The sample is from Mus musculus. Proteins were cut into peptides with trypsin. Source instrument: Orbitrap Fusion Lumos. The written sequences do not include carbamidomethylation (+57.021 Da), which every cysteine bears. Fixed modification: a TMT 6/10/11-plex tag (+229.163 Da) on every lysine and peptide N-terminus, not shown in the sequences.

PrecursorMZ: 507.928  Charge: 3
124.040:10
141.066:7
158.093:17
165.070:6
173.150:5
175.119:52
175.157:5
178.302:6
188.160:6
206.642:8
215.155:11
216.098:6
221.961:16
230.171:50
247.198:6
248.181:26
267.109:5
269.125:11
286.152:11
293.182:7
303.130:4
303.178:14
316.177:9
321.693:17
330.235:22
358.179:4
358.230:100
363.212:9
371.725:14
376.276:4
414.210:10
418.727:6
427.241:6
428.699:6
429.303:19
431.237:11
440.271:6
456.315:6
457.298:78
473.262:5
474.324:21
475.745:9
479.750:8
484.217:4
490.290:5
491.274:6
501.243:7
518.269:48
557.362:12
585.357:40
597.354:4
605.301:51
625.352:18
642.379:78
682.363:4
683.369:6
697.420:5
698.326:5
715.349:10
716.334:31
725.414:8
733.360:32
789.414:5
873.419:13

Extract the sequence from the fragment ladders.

In neutral form, the 3+ precursor at m/z 507.928 has a mass of 1520.762 Da.

Starting from water plus a proton (19.018), the y series reads from the C-terminus:
y1 175.119: +156.101 = R
y2 303.178: +128.059 = Q
y3 431.237: +128.059 = Q
y4 518.269: +87.032 = S
y5 605.301: +87.032 = S
y6 733.360: +128.059 = Q
Last y ion to whole peptide (MH+): 788.41 = residues not identified by this step

b ladder as read from the N-terminus, with a proton (1.007) as the base:
b1 358.230: +357.223 = Q with the terminal +229.16
b2 457.298: +99.068 = V
b3 585.357: +128.059 = Q
b4 642.379: +57.022 = G
b5 789.414: +147.035 = M(+15.99)

Calculated mass 1520.757 Da; matched peptide QVQGM[Oxidation]QSSQQR.

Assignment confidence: near certain
Ion assignments: 175.119 -> y1 +R, 303.178 -> y2 +Q, 431.237 -> y3 +Q, 518.269 -> y4 +S, 605.301 -> y5 +S, 733.360 -> y6 +Q, 358.230 -> b1 +Q, 457.298 -> b2 +V, 585.357 -> b3 +Q, 642.379 -> b4 +G, 789.414 -> b5 +M[Oxidation], 158.093 -> y1-NH3, 286.152 -> y2-NH3, 414.210 -> y3-NH3, 501.243 -> y4-NH3, 715.349 -> y6-H2O, 716.334 -> y6-NH3, 358.179 -> y6-H2O++, 873.419 -> y8-CH4SO, 440.271 -> b2-NH3, 625.352 -> b4-NH3, 725.414 -> b5-CH4SO, 330.235 -> a1, 429.303 -> a2, 557.362 -> a3, 216.098 -> internal QS, 303.130 -> internal QSS, 230.171 -> tag ion